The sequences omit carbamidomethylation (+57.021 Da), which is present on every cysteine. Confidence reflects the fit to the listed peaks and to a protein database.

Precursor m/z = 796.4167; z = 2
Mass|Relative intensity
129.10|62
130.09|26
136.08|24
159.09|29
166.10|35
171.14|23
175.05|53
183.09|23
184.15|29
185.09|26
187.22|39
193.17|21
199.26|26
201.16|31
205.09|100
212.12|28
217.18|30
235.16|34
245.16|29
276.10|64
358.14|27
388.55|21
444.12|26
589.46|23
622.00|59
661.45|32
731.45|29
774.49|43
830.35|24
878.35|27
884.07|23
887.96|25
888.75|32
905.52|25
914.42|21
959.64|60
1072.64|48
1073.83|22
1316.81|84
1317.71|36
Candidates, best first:
  M[+15.9949]GAPFLANIGTASAVR | 99%
Calculated monoisotopic mass: 1590.8188 Da | Backbone bonds with an ion: 7 of 15 | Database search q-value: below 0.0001 | Measured neutral mass: 1590.819 Da | Order not fixed by the main ion series: M1-G2, P4-F5, A7-N8, G10-V15
Interpreted peaks:
175.05,y1
205.09,b2
276.10,b3
661.45,y7
774.49,y8
914.42,b9-NH3
959.64,y10
1072.64,y11
1073.83,y11 isotope
1316.81,y13
1317.71,y13 isotope

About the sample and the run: The biological material was derived from Mycolicibacterium smegmatis. Conditions of this sample: material: whole cells; medium: Middlebrook 7H9; time: mid-exponential phase (OD600 0.8); genotype: wild type. Digest: trypsin. Recorded on Orbitrap Fusion. Expect fragment mass errors of up to 0.5 m/z.